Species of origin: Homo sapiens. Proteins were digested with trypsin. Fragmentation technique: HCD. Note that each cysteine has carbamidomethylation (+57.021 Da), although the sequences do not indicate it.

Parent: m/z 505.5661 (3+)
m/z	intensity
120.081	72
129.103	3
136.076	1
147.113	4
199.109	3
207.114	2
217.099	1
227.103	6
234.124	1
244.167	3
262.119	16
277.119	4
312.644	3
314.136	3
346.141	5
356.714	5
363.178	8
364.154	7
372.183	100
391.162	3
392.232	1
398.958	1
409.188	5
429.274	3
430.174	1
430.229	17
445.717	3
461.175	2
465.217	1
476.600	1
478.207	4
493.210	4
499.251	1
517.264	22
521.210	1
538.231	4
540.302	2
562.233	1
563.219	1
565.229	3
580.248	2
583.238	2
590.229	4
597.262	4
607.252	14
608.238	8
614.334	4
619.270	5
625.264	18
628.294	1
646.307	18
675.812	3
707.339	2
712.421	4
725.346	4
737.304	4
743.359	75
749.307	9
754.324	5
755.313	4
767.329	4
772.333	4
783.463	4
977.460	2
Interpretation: FNFESFPESPGEK (0.99)
Mods: none; Theoretical neutral mass: 1513.6725 Da; Precursor error: +2.6 ppm; Matched intensity: 82%; Taxon: Homo sapiens; Stretches of unproven order: F1-N2, P10-E12
Peak identities: 147.113: y1; 430.229: y4; 517.264: y5; 646.307: y6; 743.359: y7; 372.183: y7(2+); 445.717: y8(2+); 977.460: y9; 262.119: b2; 409.188: b3; 538.231: b4; 625.264: b5; 772.333: b6; 129.103: y1-H2O; 499.251: y5-H2O; 628.294: y6-H2O; 725.346: y7-H2O; 363.178: y7-H2O(2+); 521.210: b4-NH3; 607.252: b5-H2O; 608.238: b5-NH3; 754.324: b6-H2O; 234.124: a2; 199.109: int. PE-CO; 227.103: int. PE; 277.119: int. FE; 314.136: int. PES; 346.141: int. FES-H2O; 364.154: int. FES; 391.162: int. NFE; 120.081: immonium F